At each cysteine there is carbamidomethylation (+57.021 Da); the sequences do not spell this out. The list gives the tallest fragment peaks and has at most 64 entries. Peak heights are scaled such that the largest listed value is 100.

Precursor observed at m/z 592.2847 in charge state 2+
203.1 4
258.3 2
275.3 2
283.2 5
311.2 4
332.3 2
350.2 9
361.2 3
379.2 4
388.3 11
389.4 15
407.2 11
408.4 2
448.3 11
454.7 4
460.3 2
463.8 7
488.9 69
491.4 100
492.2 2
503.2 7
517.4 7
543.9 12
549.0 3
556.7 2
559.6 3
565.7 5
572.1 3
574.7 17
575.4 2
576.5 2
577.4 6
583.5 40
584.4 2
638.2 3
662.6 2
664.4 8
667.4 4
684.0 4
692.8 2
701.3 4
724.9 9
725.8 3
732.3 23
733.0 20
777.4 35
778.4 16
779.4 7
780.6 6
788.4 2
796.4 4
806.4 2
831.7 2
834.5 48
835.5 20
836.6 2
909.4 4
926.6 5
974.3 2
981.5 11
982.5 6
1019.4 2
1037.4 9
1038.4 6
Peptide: SDFGPYEIQK, near certain
Chemical formula: C54H78N12O18 | Measured neutral mass: 1182.555 Da
Peaks accounted for: [(275.3, "y2"), (388.3, "y3"), (517.4, "y4"), (777.4, "y6"), (389.4, "y6++"), (834.5, "y7"), (981.5, "y8"), (491.4, "y8++"), (203.1, "b2"), (350.2, "b3"), (407.2, "b4"), (667.4, "b6"), (796.4, "b7"), (909.4, "b8"), (1037.4, "b9"), (1019.4, "b9-H2O"), (379.2, "a4"), (583.5, "precursor-H2O++"), (408.4, "b4 iso1"), (778.4, "y6 iso1"), (835.5, "y7 iso1"), (982.5, "y8 iso1"), (1038.4, "b9 iso1")]

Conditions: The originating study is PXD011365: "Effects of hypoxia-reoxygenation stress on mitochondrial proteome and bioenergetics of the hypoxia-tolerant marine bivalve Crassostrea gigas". The analysed material came from Magallana gigas. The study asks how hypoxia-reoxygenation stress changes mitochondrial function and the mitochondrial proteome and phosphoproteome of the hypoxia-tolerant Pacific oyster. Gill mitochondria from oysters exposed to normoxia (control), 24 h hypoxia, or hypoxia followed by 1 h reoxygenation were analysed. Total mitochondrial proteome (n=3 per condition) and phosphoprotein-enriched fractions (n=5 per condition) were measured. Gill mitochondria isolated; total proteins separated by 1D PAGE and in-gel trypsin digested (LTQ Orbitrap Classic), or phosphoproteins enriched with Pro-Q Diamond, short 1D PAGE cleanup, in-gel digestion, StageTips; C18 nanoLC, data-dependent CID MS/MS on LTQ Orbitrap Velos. Recorded for this sample: material: gill mitochondria; extract: phosphoprotein-enriched mitochondrial proteins. The enzyme used for digestion was trypsin. Fragment masses are of low resolution, good to about 0.5 m/z.